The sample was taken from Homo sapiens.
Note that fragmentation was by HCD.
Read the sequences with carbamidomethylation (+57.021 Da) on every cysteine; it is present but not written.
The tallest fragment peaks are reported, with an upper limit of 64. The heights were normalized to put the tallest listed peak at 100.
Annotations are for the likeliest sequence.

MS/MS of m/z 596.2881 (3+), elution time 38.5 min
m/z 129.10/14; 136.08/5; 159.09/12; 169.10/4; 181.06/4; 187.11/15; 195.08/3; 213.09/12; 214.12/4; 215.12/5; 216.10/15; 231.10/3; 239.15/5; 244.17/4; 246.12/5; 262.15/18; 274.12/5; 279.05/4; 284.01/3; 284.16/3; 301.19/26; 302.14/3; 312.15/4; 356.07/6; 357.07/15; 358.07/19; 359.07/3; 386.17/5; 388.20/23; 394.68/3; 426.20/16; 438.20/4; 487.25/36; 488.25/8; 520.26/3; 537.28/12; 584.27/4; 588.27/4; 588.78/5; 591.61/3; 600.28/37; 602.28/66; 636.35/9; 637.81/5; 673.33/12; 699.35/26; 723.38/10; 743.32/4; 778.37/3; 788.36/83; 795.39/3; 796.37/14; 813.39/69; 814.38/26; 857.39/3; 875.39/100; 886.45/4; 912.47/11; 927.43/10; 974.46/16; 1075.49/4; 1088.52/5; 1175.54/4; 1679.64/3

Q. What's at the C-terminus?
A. K, that is, lysine.

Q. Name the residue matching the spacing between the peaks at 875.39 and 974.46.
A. The observed gap, 99.07, agrees with the residue mass of valine (V), 99.07.

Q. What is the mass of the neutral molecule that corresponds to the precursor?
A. Multiplying (m/z − 1.00728) by 3 gives a neutral mass of 1785.842 Da.

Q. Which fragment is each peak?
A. y2 +PK (244.17), y3 +G (301.19), y5 +GE (487.25), y6 +D (602.28), y7 +W (788.36), y7^2 (394.68), y8 +S (875.39), y8^2 (438.20), y9 +V (974.46), b3 +KQM (388.20), b5 +PD (600.28), b6 +V (699.35), b7 +N (813.39), b8 +V (912.47), y1-H2O (129.10), y3-NH3 (284.16), y6-H2O (584.27), y7-NH3^2 (386.17), y8-H2O (857.39), b2-H2O (239.15), b7-NH3 (796.37), internal VS-H2O (169.10), internal VS (187.11), internal PD (213.09), internal VN (214.12), internal SW-CO (246.12), internal SW (274.12), internal PDV (312.15), internal PDVN (426.20), Imm-W (159.09)

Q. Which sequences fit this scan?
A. KQMPDVNVSWDGEGPK
Certainty: 0.99
Alternatives: n/a

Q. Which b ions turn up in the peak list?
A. b3, b5, b6, b7 and b8.

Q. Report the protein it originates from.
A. Pyruvate dehydrogenase protein X component, mitochondrial (PDHX, O00330), residues 341 to 356.

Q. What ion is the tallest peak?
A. The peak at m/z 875.39 belongs to y8, i.e. the last 8 residues (SWDGEGPK), charge 1+.

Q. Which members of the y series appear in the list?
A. y2, y3, y5, y6, y7, y8 and y9.